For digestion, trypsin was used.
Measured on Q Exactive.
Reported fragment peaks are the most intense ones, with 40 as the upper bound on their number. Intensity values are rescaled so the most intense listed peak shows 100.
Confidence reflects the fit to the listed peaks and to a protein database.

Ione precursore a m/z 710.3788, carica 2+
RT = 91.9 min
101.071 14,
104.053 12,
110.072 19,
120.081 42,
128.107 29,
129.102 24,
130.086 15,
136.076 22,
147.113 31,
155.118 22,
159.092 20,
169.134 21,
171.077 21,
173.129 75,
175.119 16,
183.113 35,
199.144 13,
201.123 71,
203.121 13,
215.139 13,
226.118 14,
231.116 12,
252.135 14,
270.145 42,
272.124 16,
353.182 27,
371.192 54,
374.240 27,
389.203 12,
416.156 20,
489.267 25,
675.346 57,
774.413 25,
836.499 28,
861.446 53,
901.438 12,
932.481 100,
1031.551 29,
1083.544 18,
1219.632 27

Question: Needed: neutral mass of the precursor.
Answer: 1418.743 Da [(m/z − 1.00728) × 2].

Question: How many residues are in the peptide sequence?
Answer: Number of residues: 13.

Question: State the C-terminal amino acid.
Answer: Lysine, i.e. K.

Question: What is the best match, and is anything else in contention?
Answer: VTSTVASVWDNIK
Match confidence: firm
Lower-ranked matches: nothing close

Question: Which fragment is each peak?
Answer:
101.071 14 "n/a",
104.053 12 "n/a",
110.072 19 "n/a",
120.081 42 "n/a",
128.107 29 "n/a",
129.102 24 "y1-H2O",
130.086 15 "y1-NH3",
136.076 22 "n/a",
147.113 31 "y1",
155.118 22 "n/a",
159.092 20 "imm. W",
169.134 21 "n/a",
171.077 21 "n/a",
173.129 75 "a2",
175.119 16 "n/a",
183.113 35 "b2-H2O",
199.144 13 "n/a",
201.123 71 "b2",
203.121 13 "n/a",
215.139 13 "n/a",
226.118 14 "n/a",
231.116 12 "n/a",
252.135 14 "n/a",
270.145 42 "b3-H2O",
272.124 16 "n/a",
353.182 27 "n/a",
371.192 54 "b4-H2O",
374.240 27 "y3",
389.203 12 "b4",
416.156 20 "int. WDN",
489.267 25 "y4",
675.346 57 "y5",
774.413 25 "y6",
836.499 28 "n/a",
861.446 53 "y7",
901.438 12 "n/a",
932.481 100 "y8",
1031.551 29 "y9",
1083.544 18 "n/a",
1219.632 27 "y11"